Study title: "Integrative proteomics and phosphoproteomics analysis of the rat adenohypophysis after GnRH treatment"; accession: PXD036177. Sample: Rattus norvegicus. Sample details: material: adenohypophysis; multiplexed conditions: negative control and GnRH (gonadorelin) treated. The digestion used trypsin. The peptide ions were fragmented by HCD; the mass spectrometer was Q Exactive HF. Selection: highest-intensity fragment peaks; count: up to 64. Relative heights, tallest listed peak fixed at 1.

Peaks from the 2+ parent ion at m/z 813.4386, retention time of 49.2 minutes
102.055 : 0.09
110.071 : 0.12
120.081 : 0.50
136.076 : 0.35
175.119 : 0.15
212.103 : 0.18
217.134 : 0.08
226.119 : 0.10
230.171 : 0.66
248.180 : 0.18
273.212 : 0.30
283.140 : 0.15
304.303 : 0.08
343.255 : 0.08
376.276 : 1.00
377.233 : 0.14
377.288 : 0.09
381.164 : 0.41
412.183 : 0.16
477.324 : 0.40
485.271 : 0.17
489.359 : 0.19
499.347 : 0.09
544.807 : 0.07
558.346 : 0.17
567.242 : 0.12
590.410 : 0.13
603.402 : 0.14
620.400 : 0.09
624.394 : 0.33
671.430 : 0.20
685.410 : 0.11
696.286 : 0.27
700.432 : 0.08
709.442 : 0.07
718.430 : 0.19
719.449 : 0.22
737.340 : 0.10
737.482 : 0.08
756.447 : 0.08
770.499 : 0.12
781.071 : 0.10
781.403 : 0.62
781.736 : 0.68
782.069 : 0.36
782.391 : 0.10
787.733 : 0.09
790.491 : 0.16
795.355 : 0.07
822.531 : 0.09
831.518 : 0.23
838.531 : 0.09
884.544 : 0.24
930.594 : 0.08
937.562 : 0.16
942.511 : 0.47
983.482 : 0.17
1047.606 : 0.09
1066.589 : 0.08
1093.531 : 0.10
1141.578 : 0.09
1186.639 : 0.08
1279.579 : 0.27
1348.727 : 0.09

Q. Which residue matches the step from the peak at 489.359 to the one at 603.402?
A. Gap: 114.043 | Match: asparagine (N) | Residue mass: 114.043

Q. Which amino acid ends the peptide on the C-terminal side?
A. Lysine, i.e. K.

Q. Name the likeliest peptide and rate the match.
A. [TMT6plex]-C[Trioxidation]WEVIDNIK[TMT6plex]
How sure: 90%

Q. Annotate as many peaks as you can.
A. 102.055: E immonium; 230.171: whole tag; 376.276: y1; 381.164: b1; 489.359: y2; 567.242: b2; 603.402: y3; 696.286: b3; 718.430: y4; 795.355: b4; 831.518: y5